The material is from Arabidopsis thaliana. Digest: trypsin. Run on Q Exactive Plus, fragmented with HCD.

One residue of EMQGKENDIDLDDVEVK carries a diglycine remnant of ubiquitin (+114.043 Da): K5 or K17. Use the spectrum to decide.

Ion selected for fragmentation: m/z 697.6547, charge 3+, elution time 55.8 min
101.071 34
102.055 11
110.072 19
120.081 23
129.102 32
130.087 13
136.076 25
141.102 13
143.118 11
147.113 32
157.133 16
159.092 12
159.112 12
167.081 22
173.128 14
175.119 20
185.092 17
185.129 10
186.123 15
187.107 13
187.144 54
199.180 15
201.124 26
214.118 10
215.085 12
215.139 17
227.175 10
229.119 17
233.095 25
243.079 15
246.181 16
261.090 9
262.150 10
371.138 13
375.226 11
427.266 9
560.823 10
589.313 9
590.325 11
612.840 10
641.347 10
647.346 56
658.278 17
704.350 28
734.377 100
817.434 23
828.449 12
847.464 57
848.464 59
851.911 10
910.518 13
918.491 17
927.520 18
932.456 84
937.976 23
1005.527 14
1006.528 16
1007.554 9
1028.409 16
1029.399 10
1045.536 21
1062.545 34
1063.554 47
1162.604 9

K5 is the modified position, so the peptide reads EMQGK(gg)ENDIDLDDVEVK. The assignment to K5 agrees with y1 at 147.113, y6 at 704.350 and y8 at 932.456, while the assignment to K17 does not.

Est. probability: 0.99
Assigned peaks: 101.071 = Q immonium; 102.055 = a1; 129.102 = y1-H2O; 130.087 = y1-NH3; 147.113 = y1; 233.095 = a2; 243.079 = b2-H2O; 246.181 = y2; 261.090 = b2; 371.138 = b3-H2O; 375.226 = y3; 589.313 = y5; 704.350 = y6; 817.434 = y7; 851.911 = y14^2; 932.456 = y8; 1028.409 = b8-H2O; 1029.399 = b8-NH3; 1045.536 = y9